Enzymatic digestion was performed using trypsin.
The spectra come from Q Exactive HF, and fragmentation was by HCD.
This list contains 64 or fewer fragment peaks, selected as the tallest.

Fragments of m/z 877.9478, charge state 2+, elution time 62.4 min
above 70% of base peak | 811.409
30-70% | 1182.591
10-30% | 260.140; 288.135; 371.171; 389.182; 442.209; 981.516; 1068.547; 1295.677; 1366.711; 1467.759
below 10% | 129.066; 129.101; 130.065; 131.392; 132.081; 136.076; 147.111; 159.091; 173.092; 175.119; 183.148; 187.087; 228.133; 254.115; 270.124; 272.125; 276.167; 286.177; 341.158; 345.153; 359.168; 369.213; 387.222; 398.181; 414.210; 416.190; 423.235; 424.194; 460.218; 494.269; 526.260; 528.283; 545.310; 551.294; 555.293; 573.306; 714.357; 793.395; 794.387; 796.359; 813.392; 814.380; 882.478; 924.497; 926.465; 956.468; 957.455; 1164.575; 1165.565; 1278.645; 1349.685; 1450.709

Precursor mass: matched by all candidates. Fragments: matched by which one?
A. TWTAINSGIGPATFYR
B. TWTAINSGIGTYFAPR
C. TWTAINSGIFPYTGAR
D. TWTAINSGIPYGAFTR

Choice D (TWTAINSGIPYGAFTR). b and y ions that find a matching peak: 13 for A, 13 for B, 13 for C and 18 for D.

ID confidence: secure, 99%
Fragment assignments: 811.409 y7, 1182.591 y11, 288.135 b2, 1068.547 y10, 981.516 y9, 442.209 b4-H2O, 1295.677 y12, 1467.759 y14, 260.140 a2, 1366.711 y13, 371.171 b3-H2O, 389.182 b3, 460.218 b4, 1165.565 y11-NH3, 924.497 y8, 551.294 y5, 175.119 y1, 794.387 y7-NH3, 173.092 int TA, 423.235 y3, 555.293 b5-H2O, 159.091 imm(W), 129.066 int GA, 136.076 imm(Y), 1278.645 y12-NH3, 545.310 a5, 814.380 b8-NH3, 813.392 b8-H2O, 573.306 b5, 714.357 y6, 1164.575 y11-H2O, 276.167 y2, 270.124 b2-H2O, 286.177 int TAI, 1349.685 y13-NH3, 526.260 y10-NH3^2, 793.395 y7-H2O, 359.168 int WTA, 228.133 int IN, 926.465 b9-H2O, 494.269 y4, 341.158 int WTA-H2O